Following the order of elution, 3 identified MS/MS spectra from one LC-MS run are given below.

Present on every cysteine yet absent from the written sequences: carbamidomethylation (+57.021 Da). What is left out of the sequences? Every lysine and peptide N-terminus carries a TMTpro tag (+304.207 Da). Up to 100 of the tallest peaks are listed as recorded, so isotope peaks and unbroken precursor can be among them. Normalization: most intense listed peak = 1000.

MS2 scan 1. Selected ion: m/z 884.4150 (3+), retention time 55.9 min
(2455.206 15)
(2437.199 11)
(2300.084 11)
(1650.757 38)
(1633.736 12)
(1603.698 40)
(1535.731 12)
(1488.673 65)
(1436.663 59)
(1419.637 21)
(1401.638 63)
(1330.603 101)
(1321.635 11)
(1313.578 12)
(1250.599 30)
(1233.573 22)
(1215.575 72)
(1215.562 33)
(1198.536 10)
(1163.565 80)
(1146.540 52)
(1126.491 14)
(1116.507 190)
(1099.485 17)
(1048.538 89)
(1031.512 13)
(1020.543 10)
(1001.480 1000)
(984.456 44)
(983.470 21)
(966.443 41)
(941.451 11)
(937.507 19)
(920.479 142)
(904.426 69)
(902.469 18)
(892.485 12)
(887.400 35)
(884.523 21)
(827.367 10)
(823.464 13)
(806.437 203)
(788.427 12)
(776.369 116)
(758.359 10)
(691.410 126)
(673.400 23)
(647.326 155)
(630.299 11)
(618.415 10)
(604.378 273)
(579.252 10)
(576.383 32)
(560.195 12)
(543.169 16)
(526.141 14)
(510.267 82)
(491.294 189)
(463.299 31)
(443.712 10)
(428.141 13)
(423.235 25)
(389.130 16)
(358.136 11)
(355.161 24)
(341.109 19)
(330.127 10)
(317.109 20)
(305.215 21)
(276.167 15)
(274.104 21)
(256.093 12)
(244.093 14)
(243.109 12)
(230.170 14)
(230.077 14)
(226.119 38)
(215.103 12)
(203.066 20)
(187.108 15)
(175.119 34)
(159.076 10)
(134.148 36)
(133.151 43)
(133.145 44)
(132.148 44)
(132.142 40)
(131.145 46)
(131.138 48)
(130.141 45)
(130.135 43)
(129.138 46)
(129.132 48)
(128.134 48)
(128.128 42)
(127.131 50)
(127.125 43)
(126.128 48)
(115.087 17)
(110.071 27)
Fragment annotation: y1 +R = 175.119, y2 +T = 276.167, y3 +F = 423.235, y4 +S = 510.267, y5 +H = 647.326, y6 +E = 776.369, y7 +Q = 904.426, y8 +P = 1001.480, y9 +D = 1116.507, y10 +V = 1215.575, y11 +D = 1330.603, y12 +A = 1401.638, y13 +S = 1488.673, y14 +D = 1603.698, b1 +W = 491.294, b2 +I = 604.378, b3 +S = 691.410, b4 +D = 806.437, b5 +N = 920.479, b6 +Q = 1048.538, b7 +D = 1163.565, b8 +S = 1250.599, b9 +A = 1321.635, b10 +D = 1436.663, b11 +V = 1535.731, b12 +D = 1650.757, y5-NH3 = 630.299, y6-H2O = 758.359, y7-NH3 = 887.400, y7-H2O 2+ = 443.712, y8-H2O = 983.470, y8-NH3 = 984.456, y9-NH3 = 1099.485, y11-NH3 = 1313.578, b3-H2O = 673.400, b4-H2O = 788.427, b5-H2O = 902.469, b6-NH3 = 1031.512, b7-NH3 = 1146.540, b8-NH3 = 1233.573, b10-NH3 = 1419.637, b12-NH3 = 1633.736, a1 = 463.299, a2 = 576.383, a5 = 892.485, a6 = 1020.543, internal SA = 159.076, internal DV-CO = 187.108, internal SD = 203.066, internal DV = 215.103, internal PQ = 226.119, internal DN = 230.077, internal NQ = 243.109, internal QD = 244.093, internal DSA-H2O = 256.093, internal DSA = 274.104, internal SDN = 317.109, internal PQE = 355.161, internal DNQ = 358.136, internal DSAD = 389.130, internal PQEHS = 579.252, immonium H = 110.071, whole tag = 305.215, reporter = 126.128, reporter = 127.125, reporter = 127.131, reporter = 128.128, reporter = 128.134, reporter = 129.132, reporter = 129.138, reporter = 130.135, reporter = 130.141, reporter = 131.138, reporter = 131.145, reporter = 132.142, reporter = 132.148, reporter = 133.145, reporter = 133.151, reporter = 134.148
Candidates, best first:
* WISDNQDSADVDPQEHSFTR - high, 99%
Modifications: only the fixed ones; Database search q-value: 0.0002; Stretches of unproven order: none

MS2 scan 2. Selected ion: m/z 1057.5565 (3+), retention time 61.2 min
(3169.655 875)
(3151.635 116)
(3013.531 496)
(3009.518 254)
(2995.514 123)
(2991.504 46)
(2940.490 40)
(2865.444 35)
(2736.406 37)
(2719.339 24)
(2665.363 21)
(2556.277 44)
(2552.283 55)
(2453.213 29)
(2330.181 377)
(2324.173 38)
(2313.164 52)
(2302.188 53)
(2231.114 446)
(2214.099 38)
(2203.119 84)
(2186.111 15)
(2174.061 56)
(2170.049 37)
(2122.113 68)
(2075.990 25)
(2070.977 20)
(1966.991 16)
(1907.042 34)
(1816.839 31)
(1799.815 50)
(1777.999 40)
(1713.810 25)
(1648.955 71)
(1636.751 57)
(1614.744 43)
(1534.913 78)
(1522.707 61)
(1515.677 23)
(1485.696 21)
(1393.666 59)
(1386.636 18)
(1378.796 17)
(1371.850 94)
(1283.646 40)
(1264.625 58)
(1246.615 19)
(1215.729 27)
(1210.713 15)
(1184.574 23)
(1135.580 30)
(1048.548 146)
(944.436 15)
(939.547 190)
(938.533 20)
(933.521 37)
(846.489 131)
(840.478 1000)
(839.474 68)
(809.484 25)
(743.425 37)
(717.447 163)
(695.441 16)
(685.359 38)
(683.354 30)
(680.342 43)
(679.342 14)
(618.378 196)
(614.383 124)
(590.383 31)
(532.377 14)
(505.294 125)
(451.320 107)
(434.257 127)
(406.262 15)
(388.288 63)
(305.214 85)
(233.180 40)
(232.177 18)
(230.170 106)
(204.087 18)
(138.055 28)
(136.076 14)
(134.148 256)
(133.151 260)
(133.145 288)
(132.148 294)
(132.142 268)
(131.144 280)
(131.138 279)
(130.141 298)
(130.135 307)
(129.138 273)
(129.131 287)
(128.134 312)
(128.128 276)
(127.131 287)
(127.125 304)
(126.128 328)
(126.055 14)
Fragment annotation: y1 +K = 451.320, y2 +Y = 614.383, y3 +E = 743.425, y4 +P = 840.478, y5 +V = 939.547, y6 +K = 1371.850, y7 +Y = 1534.913, y8 +N = 1648.955, y9 +E = 1777.999, y10 +E = 1907.042, b1 +E = 434.257, b2 +A = 505.294, b3 +I = 618.378, b4 +V = 717.447, b5 +E = 846.489, b6 +S = 933.521, b7 +D = 1048.548, b8 +S = 1135.580, b9 +E = 1264.625, b10 +E = 1393.666, b11 +E = 1522.707, b12 +N = 1636.751, b13 +Y = 1799.815, b9-H2O = 1246.615, b14-H2O = 2214.099, b15-H2O = 2313.164, a1 = 406.262, a3 = 590.383, internal KV = 532.377, internal YKV = 695.441, internal NYKV = 809.484, immonium Y = 136.076, whole tag = 305.214, reporter = 126.128, reporter = 127.125, reporter = 127.131, reporter = 128.128, reporter = 128.134, reporter = 129.131, reporter = 129.138, reporter = 130.135, reporter = 130.141, reporter = 131.138, reporter = 131.144, reporter = 132.142, reporter = 132.148, reporter = 133.145, reporter = 133.151, reporter = 134.148
Candidates, best first:
* EAIVESDSEEENYKVPEYK - high, 99%
Modifications: only the fixed ones; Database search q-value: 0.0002; Stretches of unproven order: none

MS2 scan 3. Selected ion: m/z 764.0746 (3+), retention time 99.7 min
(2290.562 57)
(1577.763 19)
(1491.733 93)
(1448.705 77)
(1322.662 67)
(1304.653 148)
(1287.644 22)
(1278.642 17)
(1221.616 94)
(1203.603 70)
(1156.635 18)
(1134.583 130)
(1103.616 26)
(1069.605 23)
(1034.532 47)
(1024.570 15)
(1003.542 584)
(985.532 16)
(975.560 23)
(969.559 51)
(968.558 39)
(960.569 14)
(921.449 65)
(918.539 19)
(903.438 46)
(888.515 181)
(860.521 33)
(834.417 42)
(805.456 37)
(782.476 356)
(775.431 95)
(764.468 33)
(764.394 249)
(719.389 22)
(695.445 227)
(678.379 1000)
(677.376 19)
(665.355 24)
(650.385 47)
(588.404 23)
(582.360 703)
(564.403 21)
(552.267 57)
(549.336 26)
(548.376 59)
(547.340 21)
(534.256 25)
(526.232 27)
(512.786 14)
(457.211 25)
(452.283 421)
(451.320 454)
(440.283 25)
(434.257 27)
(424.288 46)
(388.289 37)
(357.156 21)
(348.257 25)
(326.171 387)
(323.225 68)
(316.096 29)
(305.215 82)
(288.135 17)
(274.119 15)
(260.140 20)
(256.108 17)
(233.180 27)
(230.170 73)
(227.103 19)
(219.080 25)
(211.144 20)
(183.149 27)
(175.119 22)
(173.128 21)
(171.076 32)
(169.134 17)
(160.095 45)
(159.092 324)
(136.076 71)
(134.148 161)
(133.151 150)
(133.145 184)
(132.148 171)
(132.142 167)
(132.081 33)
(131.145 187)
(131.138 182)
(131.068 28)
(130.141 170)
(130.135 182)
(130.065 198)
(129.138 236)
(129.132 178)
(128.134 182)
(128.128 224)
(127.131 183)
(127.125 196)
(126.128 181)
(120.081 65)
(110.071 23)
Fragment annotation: y1 +K = 451.320, y2 +M = 582.360, y3 +I = 695.445, y4 +S = 782.476, y5 +W = 968.558, y6 +T = 1069.605, y7 +S = 1156.635, b1 +F = 452.283, b2 +P = 549.336, b3 +E = 678.379, b4 +P = 775.431, b5 +L = 888.515, b6 +D = 1003.542, b7 +M = 1134.583, b8 +S = 1221.616, b9 +T = 1322.662, y4-H2O = 764.468, b6-H2O = 985.532, b8-H2O = 1203.603, b9-H2O = 1304.653, b11-H2O = 1577.763, a1 = 424.288, a3 = 650.385, a5 = 860.521, internal PL-CO = 183.149, internal PL = 211.144, internal MS = 219.080, internal PE = 227.103, internal WS-H2O = 256.108, internal TW-CO = 260.140, internal WS = 274.119, internal TW = 288.135, internal PLD = 326.171, internal PLDM = 457.211, internal PEPLD = 552.267, immonium F = 120.081, immonium W = 159.092, whole tag = 305.215, reporter = 126.128, reporter = 127.125, reporter = 127.131, reporter = 128.128, reporter = 128.134, reporter = 129.132, reporter = 129.138, reporter = 130.135, reporter = 130.141, reporter = 131.138, reporter = 131.145, reporter = 132.142, reporter = 132.148, reporter = 133.145, reporter = 133.151, reporter = 134.148, immonium W M+1 = 160.095
Candidates, best first:
* FPEPLDMSTWSIMK - high, 99%
Modifications: only the fixed ones; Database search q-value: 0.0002; Stretches of unproven order: none

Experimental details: Origin (species): Rattus norvegicus. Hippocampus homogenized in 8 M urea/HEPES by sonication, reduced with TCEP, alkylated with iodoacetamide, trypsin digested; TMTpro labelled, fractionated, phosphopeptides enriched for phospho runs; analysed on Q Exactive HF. Sample details: material: hippocampus; time: young adult (8 weeks old at start); tmt mix: ethanol gavage and water gavage rats; fraction: 14. The digestion used trypsin. For these measurements the instrument was Q Exactive HF.